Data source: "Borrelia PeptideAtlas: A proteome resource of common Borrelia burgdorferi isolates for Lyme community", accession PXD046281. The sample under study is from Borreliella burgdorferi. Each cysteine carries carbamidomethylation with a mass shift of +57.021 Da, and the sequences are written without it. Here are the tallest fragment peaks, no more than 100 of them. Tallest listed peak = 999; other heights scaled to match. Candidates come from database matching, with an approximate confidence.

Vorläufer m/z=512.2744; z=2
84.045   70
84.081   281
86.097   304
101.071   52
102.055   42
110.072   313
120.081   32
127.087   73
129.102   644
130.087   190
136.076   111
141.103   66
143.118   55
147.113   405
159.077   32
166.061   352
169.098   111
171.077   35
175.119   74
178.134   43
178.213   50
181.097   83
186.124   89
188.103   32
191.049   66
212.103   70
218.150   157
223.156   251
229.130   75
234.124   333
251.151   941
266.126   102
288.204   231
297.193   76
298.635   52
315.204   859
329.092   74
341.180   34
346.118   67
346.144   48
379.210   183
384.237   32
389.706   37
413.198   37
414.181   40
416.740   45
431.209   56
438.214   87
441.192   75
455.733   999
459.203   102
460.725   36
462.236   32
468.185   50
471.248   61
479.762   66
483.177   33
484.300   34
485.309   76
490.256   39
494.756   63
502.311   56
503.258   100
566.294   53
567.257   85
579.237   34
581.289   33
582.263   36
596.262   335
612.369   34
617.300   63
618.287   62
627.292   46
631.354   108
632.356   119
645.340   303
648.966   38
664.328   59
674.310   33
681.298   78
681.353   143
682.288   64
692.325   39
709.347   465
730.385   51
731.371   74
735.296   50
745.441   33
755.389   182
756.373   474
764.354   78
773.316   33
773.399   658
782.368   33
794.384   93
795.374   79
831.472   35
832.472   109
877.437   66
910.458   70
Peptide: LHQCGLPAK
ID confidence: very strong, 99%
Monoisotopic mass: 1022.5331 Da
Precursor mass error: +1.1 ppm
Explained intensity: 65%
Order not shown by the fragments: none
Peaks accounted for: immonium Q-NH3 84.045, immonium K-NH3 84.081, immonium L/I 86.097, immonium Q 101.071, immonium H 110.072, y1-H2O 129.102, y1-NH3 130.087, int PA-CO 141.103, y1 147.113, int PA 169.098, y2 218.150, a2 223.156, b2 251.151, int HQ 266.126, y3-H2O 297.193, b5^2+ 298.635, y3 315.204, int QCG 346.118, b3 379.210, y8^2+ 455.733, int QCGL 459.203, int HQCG 483.177, y5 485.309, b5-NH3 579.237, b5 596.262, y6 645.340, a6 681.353, b6-NH3 692.325, b6 709.347, y7-NH3 756.373, y7 773.399, b8 877.437, y8 910.458